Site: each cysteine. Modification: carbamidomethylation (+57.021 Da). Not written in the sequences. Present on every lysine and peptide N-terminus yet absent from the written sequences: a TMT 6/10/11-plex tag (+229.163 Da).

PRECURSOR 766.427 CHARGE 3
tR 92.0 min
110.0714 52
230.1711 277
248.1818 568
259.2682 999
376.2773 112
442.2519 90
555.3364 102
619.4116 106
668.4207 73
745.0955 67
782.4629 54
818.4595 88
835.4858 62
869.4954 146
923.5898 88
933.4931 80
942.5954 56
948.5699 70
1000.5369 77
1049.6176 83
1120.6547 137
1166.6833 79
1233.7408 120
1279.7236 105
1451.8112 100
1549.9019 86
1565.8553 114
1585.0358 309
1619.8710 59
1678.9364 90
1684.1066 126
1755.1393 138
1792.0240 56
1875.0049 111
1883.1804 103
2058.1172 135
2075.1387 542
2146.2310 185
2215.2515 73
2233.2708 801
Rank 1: M(ox)EILNSMLATLSESRK
Probability: 99%
Alternative assignments: none in contention
Chemical formula: C92[13C]8H175N23[15N]2O31S2
Theoretical neutral mass: 2296.2536 Da
Matched intensity: 31%
Bond coverage: 12 of 15
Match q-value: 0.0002
Protein: Polyribonucleotide nucleotidyltransferase (pnp, P50849)
Location: 532-547
Organism: Bacillus subtilis
Annotated peaks:
230.1711 whole tag
376.2773 y1
442.2519 b2-CH4SO
555.3364 b3-CH4SO
619.4116 y3
668.4207 b4-CH4SO
745.0955 precursor-CH4SO+++
782.4629 b5-CH4SO
818.4595 y5-NH3
835.4858 y5
869.4954 b6-CH4SO
933.4931 b6
948.5699 y6
1000.5369 b7-CH4SO
1049.6176 y7
1120.6547 y8
1233.7408 y9
1451.8112 y11
1565.8553 y12
1678.9364 y13
1792.0240 y14

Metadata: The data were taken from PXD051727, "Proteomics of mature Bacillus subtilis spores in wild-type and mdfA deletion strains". The sample is from Bacillus subtilis PY79. Digestion enzyme: trypsin. Acquisition instrument: Orbitrap Fusion.